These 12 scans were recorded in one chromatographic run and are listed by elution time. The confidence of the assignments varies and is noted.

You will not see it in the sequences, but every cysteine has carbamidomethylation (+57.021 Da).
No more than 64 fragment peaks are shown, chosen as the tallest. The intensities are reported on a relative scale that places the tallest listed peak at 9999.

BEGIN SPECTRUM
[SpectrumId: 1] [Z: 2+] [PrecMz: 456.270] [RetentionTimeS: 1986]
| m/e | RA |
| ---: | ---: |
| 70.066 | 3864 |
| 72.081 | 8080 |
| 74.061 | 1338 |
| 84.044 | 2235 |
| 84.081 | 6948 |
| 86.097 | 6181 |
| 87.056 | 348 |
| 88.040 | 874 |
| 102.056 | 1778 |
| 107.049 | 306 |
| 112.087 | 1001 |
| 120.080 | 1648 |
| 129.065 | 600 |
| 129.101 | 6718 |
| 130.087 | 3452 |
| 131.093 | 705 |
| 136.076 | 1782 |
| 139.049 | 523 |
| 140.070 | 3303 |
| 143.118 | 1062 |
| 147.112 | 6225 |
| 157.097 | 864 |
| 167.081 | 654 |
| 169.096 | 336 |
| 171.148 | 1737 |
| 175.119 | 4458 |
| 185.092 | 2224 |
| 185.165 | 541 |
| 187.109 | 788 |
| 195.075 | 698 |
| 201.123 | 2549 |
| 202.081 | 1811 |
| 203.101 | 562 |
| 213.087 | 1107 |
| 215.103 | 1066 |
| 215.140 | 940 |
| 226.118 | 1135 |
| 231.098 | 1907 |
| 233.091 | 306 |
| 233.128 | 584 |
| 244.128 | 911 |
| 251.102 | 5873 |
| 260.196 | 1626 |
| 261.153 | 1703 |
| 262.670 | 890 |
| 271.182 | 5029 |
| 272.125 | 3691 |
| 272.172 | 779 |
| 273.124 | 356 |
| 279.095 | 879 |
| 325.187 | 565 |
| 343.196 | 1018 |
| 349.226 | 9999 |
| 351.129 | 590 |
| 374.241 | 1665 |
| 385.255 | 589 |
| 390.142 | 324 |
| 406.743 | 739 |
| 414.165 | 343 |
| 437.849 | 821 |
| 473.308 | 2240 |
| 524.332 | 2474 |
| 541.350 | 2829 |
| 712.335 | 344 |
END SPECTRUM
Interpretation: none found

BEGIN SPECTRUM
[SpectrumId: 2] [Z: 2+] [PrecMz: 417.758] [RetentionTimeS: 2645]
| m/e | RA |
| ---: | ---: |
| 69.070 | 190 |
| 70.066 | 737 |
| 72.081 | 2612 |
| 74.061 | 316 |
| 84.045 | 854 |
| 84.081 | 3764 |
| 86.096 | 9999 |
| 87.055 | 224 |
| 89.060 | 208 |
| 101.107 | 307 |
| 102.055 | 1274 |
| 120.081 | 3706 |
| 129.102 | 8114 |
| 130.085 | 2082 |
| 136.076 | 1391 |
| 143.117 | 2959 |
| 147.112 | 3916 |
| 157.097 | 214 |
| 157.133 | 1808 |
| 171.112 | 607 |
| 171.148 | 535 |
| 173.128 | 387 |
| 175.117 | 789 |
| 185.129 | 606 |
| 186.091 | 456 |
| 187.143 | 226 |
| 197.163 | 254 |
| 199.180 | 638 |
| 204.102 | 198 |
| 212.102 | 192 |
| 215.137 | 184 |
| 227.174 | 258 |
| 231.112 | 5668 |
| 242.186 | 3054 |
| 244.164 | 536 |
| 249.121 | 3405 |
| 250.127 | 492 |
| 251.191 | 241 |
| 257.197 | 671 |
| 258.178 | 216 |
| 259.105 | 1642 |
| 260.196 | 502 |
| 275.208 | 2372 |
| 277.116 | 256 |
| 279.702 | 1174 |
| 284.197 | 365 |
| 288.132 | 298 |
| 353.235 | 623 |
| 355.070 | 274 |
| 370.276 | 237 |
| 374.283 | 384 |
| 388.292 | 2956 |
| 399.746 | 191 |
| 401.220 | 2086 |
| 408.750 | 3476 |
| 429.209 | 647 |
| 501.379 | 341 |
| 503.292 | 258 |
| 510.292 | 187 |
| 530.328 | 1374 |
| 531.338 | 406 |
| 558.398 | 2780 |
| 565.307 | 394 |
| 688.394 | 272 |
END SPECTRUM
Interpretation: EFGILKK
How sure: very strong
Identified fragments: 84.045: imm. E-H2O | 84.081: imm. K-NH3 | 86.096: imm. L/I | 101.107: imm. K | 102.055: a1 | 120.081: imm. F | 129.102: y1-H2O | 130.085: y1-NH3 | 143.117: internal GI-CO | 147.112: y1 | 171.112: internal GI | 199.180: internal IL-CO | 227.174: internal IL | 242.186: internal LK | 249.121: a2 | 251.191: y4^2 | 257.197: y2-H2O | 258.178: y2-NH3 | 259.105: b2-H2O | 275.208: y2 | 277.116: b2 | 279.702: y5^2 | 284.197: internal GIL | 353.235: y6^2 | 388.292: y3 | 408.750: precursor-H2O^2 | 429.209: b4-H2O | 501.379: y4 | 558.398: y5 | 688.394: b6

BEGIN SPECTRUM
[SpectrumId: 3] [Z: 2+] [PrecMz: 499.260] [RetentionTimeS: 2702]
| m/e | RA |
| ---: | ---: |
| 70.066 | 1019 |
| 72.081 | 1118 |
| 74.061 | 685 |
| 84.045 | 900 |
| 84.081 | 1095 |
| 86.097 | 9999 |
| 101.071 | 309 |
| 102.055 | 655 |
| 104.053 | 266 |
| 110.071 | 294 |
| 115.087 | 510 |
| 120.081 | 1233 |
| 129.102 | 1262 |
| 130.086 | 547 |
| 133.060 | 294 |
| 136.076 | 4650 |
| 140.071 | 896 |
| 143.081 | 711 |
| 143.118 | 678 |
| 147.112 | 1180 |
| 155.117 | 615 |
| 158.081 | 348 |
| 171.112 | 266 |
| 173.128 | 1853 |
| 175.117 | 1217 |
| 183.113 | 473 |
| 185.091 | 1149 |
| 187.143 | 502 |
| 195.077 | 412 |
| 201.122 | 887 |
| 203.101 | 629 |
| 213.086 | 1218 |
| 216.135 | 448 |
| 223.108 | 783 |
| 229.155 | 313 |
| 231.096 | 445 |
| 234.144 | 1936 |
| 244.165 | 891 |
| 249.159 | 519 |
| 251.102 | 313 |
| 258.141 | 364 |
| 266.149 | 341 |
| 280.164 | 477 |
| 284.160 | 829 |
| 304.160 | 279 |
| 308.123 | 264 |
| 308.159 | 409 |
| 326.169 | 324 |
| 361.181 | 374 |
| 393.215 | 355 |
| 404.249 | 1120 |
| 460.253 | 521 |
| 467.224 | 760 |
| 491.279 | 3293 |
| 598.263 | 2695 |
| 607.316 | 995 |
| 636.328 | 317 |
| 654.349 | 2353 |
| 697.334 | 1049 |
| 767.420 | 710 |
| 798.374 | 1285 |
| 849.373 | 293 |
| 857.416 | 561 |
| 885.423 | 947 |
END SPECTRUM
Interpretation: ETLYSGISK
How sure: strong
Identified fragments: 74.061: imm. T | 84.045: imm. E-H2O | 84.081: imm. K-NH3 | 86.097: imm. L/I | 102.055: a1 | 129.102: y1-H2O | 130.086: y1-NH3 | 136.076: imm. Y | 143.118: internal GI-CO | 147.112: y1 | 171.112: internal GI | 173.128: internal IS-CO | 183.113: internal IS-H2O | 201.122: internal IS | 203.101: a2 | 213.086: b2-H2O | 216.135: y2-H2O | 223.108: internal YS-CO | 231.096: b2 | 234.144: y2 | 251.102: internal YS | 308.123: internal YSG | 326.169: b3-H2O | 404.249: y4 | 491.279: y5 | 636.328: y6-H2O | 654.349: y6 | 767.420: y7

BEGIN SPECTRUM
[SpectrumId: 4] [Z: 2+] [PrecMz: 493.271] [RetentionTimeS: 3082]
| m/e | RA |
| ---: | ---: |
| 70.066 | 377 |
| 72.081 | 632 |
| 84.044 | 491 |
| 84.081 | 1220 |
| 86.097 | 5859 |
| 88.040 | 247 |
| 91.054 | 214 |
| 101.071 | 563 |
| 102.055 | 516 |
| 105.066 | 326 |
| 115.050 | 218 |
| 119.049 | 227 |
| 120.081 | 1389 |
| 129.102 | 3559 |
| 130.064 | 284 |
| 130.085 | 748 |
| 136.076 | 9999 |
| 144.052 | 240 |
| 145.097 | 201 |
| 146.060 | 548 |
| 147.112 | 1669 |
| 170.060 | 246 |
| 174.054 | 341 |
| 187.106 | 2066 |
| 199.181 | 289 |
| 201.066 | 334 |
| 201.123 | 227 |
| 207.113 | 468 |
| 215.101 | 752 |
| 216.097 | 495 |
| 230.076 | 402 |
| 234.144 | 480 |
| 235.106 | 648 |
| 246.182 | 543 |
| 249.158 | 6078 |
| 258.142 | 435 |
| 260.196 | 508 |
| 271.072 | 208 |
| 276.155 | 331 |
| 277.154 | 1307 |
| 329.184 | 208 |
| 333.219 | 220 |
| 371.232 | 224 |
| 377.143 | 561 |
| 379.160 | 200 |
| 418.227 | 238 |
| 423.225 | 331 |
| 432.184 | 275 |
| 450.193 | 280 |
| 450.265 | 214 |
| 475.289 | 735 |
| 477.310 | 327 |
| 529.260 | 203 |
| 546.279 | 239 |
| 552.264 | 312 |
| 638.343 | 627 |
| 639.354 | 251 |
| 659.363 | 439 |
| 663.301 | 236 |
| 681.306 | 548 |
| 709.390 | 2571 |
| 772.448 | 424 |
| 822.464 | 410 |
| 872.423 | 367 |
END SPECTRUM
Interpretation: YLAYSQLK
How sure: very strong
Identified fragments: 84.044: imm. Q-NH3 | 84.081: imm. K-NH3 | 86.097: imm. L/I | 101.071: imm. Q | 129.102: y1-H2O | 130.085: y1-NH3 | 136.076: imm. Y | 147.112: y1 | 207.113: internal AY-CO | 216.097: internal SQ | 235.106: internal AY | 249.158: a2 | 260.196: y2 | 277.154: b2 | 371.232: y3-NH3 | 379.160: internal YSQ | 475.289: y4 | 638.343: y5 | 709.390: y6 | 822.464: y7

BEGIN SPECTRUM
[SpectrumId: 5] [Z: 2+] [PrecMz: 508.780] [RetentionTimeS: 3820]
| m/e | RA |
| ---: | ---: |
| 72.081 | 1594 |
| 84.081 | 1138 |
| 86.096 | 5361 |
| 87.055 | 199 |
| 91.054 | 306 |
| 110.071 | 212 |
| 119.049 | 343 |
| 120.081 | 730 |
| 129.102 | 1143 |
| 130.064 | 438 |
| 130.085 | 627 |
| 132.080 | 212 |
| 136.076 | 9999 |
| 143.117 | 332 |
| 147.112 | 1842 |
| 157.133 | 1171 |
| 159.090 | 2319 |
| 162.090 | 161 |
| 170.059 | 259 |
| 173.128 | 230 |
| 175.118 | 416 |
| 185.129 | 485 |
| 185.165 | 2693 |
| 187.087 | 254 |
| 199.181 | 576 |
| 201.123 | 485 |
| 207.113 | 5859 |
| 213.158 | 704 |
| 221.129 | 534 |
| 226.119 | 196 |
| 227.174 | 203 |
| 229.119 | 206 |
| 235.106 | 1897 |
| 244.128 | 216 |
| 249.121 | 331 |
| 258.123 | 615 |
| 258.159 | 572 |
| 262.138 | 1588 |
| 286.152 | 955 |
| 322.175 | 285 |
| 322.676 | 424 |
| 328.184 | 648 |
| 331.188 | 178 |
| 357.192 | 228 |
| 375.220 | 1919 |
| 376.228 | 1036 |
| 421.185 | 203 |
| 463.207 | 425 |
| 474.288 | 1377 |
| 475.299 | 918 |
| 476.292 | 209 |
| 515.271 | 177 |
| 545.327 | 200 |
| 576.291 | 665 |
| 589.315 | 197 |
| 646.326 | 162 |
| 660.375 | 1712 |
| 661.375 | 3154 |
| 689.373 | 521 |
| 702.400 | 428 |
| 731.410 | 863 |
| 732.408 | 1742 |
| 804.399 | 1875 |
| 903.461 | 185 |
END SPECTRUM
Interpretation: LVDILCQR
How sure: very strong
Identified fragments: 72.081: imm. V | 86.096: imm. L/I | 175.118: y1 | 185.165: a2 | 213.158: b2 | 286.152: y2-NH3 | 328.184: b3 | 463.207: y3 | 576.291: y4 | 689.373: y5 | 804.399: y6 | 903.461: y7

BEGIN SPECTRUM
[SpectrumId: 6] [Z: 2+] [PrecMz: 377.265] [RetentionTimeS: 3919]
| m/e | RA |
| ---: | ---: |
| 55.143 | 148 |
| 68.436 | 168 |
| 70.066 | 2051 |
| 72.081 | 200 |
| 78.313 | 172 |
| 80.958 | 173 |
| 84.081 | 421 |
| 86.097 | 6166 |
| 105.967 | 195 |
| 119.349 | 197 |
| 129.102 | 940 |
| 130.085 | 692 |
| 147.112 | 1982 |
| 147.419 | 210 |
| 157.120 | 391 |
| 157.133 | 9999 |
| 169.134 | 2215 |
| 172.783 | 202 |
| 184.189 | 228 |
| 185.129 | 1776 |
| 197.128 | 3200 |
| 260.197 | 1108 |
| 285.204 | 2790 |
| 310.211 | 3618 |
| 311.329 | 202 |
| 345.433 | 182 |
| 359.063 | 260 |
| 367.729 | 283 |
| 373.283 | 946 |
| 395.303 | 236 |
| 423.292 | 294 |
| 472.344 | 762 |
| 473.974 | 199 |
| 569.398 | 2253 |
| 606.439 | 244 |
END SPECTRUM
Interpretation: AIPVLIK
How sure: strong
Identified fragments: 70.066: imm. P | 72.081: imm. V | 84.081: imm. K-NH3 | 86.097: imm. L/I | 129.102: y1-H2O | 130.085: y1-NH3 | 147.112: y1 | 157.133: a2 | 169.134: internal PV-CO | 185.129: b2 | 197.128: internal PV | 260.197: y2 | 285.204: y5^2 | 310.211: internal IPV | 373.283: y3 | 472.344: y4 | 569.398: y5

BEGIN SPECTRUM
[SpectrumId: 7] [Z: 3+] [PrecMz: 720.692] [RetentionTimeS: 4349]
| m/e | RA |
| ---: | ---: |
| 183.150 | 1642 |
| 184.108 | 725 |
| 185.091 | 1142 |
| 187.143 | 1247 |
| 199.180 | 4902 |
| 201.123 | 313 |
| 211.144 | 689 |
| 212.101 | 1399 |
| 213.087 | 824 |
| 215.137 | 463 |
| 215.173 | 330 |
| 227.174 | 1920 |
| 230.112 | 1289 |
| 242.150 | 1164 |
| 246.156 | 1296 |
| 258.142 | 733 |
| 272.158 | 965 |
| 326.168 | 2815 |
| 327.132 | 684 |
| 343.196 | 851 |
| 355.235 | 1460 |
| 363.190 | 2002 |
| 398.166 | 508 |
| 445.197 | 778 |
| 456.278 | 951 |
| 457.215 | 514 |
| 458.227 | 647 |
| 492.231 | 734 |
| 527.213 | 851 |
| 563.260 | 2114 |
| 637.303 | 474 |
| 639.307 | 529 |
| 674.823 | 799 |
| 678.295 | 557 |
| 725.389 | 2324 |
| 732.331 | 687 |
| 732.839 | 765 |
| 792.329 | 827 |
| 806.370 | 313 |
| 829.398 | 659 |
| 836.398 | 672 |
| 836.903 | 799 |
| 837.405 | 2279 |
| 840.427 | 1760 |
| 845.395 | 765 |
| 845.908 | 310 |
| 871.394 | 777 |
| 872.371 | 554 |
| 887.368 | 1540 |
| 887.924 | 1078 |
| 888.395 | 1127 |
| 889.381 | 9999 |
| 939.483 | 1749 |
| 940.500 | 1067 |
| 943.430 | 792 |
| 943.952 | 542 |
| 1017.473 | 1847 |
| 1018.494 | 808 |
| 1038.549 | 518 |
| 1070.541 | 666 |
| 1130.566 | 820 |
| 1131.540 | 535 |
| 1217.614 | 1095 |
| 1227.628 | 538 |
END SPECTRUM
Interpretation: unknown

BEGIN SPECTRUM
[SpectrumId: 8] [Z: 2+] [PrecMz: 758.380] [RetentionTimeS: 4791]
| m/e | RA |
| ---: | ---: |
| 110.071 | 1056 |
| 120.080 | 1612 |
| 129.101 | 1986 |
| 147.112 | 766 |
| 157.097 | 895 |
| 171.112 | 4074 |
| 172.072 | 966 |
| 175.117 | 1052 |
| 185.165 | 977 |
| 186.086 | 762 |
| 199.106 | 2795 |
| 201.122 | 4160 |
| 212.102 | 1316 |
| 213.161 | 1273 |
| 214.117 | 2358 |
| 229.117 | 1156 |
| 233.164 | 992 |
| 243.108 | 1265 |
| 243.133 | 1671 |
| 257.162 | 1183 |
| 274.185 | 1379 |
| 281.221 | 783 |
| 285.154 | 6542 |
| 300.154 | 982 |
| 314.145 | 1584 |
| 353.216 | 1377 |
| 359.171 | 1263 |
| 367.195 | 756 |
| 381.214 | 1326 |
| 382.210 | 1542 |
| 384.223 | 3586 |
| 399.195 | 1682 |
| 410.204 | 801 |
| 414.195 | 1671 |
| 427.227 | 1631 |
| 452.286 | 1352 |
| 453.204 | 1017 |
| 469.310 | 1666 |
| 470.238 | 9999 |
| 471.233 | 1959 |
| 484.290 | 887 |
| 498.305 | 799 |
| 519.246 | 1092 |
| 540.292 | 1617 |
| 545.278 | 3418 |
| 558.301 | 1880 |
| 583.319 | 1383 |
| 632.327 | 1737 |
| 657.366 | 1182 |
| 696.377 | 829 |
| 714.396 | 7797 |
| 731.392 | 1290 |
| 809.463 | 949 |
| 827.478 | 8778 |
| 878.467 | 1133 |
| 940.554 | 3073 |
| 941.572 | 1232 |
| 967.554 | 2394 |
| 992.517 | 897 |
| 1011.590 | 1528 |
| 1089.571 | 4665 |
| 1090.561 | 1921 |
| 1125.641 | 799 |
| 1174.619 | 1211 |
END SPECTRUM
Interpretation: DLPTPNFVINEEK
How sure: strong
Identified fragments: 120.080: imm. F | 129.101: y1-H2O | 147.112: y1 | 201.122: a2 | 229.117: b2 | 427.227: b4 | 519.246: y4 | 545.278: y9^2 | 632.327: y5 | 731.392: y6 | 878.467: y7 | 992.517: y8 | 1089.571: y9

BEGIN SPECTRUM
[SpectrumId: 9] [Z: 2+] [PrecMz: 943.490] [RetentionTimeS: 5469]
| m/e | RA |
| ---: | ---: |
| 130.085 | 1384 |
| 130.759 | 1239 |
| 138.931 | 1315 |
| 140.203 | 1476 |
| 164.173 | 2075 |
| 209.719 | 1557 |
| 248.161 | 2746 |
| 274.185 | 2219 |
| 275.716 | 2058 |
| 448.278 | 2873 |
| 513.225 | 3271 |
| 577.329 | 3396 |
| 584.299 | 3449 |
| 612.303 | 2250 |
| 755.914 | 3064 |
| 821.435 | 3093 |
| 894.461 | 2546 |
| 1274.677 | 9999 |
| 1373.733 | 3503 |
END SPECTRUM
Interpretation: FPMHVTAVQNAIESITK
How sure: strong
Identified fragments: 130.085: y1-NH3 | 248.161: y2 | 448.278: y4 | 513.225: b4 | 577.329: y5 | 584.299: a5 | 612.303: b5 | 755.914: y14^2 | 821.435: y15^2 | 1274.677: y12

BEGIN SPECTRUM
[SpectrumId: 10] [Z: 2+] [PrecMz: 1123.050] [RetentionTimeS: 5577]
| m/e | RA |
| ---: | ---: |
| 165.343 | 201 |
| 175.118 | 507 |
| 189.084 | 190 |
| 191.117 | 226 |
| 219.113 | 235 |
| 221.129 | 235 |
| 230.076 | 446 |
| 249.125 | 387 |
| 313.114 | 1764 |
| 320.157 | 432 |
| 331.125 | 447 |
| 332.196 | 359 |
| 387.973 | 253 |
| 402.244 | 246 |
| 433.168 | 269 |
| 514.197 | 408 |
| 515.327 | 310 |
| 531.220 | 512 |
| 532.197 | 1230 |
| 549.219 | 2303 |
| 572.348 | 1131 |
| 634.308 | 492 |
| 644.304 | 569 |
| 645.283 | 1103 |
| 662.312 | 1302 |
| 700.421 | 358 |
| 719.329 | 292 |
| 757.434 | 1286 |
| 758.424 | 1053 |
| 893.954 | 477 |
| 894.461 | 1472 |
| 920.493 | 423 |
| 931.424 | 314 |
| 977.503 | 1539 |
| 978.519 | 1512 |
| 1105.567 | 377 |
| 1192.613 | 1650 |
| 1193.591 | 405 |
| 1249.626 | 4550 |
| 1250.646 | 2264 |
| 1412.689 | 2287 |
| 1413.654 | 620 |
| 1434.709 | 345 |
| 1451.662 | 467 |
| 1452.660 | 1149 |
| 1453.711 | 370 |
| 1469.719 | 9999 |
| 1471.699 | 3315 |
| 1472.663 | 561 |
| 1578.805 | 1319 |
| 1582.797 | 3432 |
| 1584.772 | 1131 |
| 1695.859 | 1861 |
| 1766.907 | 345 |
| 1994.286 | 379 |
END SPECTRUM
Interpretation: unknown

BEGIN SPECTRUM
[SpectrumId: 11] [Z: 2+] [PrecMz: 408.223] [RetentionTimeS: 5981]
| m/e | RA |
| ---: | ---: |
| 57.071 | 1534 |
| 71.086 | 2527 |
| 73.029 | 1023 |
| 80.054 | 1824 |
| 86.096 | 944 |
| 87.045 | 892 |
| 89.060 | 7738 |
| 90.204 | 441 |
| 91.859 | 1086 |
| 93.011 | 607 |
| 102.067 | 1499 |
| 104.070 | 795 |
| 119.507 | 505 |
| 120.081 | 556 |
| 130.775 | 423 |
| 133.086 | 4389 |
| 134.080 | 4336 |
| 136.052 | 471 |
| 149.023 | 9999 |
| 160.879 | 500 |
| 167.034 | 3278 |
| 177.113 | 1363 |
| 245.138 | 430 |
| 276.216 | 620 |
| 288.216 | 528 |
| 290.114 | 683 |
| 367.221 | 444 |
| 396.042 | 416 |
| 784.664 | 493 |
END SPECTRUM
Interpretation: not identified

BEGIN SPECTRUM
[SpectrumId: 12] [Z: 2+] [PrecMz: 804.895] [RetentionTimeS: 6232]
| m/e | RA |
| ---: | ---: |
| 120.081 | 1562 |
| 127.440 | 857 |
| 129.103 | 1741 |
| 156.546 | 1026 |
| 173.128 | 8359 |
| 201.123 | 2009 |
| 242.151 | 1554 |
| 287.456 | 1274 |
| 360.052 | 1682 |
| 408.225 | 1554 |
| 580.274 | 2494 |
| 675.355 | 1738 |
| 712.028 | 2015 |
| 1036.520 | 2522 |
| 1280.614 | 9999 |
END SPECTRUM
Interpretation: SLQPFDDLLGDFNK
How sure: strong
Identified fragments: 120.081: imm. F | 129.103: y1-H2O | 173.128: a2 | 201.123: b2 | 242.151: internal LQ | 408.225: y3 | 580.274: y5 | 675.355: y6-H2O | 1280.614: y11

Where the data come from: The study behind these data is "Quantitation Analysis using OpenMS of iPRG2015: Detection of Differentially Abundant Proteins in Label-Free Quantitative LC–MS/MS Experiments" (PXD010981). The sample derives from Saccharomyces cerevisiae. Yeast tryptic digest (200 ng) spiked with six protein digests; reduced, iodoacetamide-alkylated, trypsin digested; 110 min C18 nanoLC gradient on Easy-nLC 1000; Q Exactive DDA top-10 HCD, profile mode. Protease for the digest: trypsin. The mass spectrometer used was Q Exactive, with HCD as the fragmentation method.